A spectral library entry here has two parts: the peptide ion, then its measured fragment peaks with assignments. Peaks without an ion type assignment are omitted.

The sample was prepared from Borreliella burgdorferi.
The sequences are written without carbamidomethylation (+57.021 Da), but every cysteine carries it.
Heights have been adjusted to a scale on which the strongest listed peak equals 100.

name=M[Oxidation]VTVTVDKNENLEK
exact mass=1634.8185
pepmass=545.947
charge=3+
129.102 ... 100% y1-H2O, 219.116 ... 79% a2, 147.113 ... 48% y1, 989.491 ... 41% y8,
746.370 ... 41% y6, 130.086 ... 30% y1-NH3, 1189.606 ... 30% y10, 595.308 ... 28% y10 2+,
524.615 ... 25% precursor-CH4SO 3+, 695.365 ... 24% y12 2+, 258.145 ... 21% y2-H2O, 284.161 ... 19% b3-CH4SO,
276.155 ... 18% y2, 247.111 ... 17% b2, 874.465 ... 17% y7, 503.284 ... 16% y4,
644.842 ... 15% y11 2+
Confidence in the match: near certain, 99%